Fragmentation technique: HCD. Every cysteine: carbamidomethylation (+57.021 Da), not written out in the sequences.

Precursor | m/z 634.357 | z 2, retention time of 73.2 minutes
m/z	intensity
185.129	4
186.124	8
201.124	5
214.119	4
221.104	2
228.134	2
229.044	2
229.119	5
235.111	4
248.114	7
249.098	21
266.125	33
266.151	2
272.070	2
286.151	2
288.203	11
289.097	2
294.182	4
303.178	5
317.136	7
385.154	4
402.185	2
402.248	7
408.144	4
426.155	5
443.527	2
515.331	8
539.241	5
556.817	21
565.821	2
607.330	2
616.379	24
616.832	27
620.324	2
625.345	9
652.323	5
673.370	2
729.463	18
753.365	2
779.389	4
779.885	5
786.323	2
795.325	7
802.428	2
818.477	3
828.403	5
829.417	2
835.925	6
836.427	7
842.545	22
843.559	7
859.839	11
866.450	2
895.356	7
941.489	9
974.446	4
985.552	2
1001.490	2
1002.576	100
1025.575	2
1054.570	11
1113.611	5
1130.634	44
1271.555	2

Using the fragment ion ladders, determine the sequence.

Precursor neutral mass is 1266.699 Da (m/z 634.357, charge state 2+).

y ladder, read from the C-terminal end, beginning with water plus a proton (19.018):
y2 303.178: +284.160 = tentatively Q + R, order unknown
y3 402.248: +99.070 = V
y4 515.331: +113.083 = L/I
y5 616.379: +101.048 = T
y6 729.463: +113.084 = L/I
y7 842.545: +113.082 = L/I
y8 1002.576: +160.031 = C(+57.02)
y9 1130.634: +128.058 = Q
MH+ exceeds the last y ion by 137.07, corresponding to H

b series, read from the N-terminus, starting from a proton (1.007):
b2 266.125: +265.118 = tentatively H + Q, order unknown
b3 426.155: +160.030 = C(+57.02)
b4 539.241: +113.086 = L/I
b5 652.323: +113.082 = L/I
b6 753.365: +101.042 = T
b7 866.450: +113.085 = L/I
The last b ion falls 383.25 short of MH+ minus water, which corresponds to a stretch of undetermined residues

What the steps support is HQCLLTLV[284.160]; they leave the rest open. Mass does not tell L from I, so L stands for either.

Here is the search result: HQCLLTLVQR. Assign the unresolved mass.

The gap of 284.160 is QR, calculated 284.160.
Calculated mass 1266.687 Da; observed 1266.699 Da.

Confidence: 0.99
Assignments: y(2) (303.178), y(3) (402.248), y(4) (515.331), y(5) (616.379), y(6) (729.463), y(7) (842.545), y(8) (1002.576), y(9) (1130.634), y(9)^2+ (565.821), b(2) (266.125), b(3) (426.155), b(4) (539.241), b(5) (652.323), b(6) (753.365), b(7) (866.450), y(2)-17 (286.151), y(8)-17 (985.552), y(9)-17 (1113.611), y(9)-18^2+ (556.817), b(2)-18 (248.114), b(2)-17 (249.098), b(3)-18 (408.144), p-18^2+ (625.345), VQ internal (228.134), QC internal (289.097)